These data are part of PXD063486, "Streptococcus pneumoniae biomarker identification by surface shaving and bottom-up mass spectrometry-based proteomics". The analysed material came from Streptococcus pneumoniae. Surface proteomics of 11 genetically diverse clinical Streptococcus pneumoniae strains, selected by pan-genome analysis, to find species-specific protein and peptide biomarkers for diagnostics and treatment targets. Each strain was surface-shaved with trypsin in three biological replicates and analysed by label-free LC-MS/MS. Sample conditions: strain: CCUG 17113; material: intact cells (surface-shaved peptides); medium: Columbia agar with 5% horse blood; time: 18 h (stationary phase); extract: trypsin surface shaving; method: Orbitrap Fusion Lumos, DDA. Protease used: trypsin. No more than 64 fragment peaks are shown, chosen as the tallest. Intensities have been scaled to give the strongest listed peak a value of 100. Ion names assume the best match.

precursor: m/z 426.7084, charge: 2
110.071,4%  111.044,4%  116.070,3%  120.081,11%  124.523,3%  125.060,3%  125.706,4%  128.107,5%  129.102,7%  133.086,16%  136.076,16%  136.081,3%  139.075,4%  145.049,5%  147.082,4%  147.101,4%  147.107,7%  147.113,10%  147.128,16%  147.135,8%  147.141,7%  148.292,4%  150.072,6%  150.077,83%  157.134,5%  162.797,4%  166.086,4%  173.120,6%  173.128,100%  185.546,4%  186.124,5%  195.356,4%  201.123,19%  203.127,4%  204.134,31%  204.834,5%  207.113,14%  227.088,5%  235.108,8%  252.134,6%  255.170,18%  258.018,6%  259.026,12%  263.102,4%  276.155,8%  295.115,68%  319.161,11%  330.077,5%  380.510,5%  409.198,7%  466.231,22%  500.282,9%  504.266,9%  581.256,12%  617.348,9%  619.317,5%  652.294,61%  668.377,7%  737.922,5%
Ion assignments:
147.11  y(1) +K
204.13  y(2) +G
319.16  y(3) +D
466.23  y(4) +F
581.26  y(5) +D
652.29  y(6) +A
201.12  b(2) +SL
129.10  y(1)-H2O
186.12  y(2)-H2O
173.13  a(2)
120.08  imm(F)
ID: SLADFDGK
Assignment confidence: 0.99
Next best: n/a
Chemical formula: C37H57N9O14
Precursor mass error: -0.3 ppm
Intensity explained: 39%
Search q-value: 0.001
Measured neutral mass: 851.402 Da
Residues the ladder does not order: S1-L2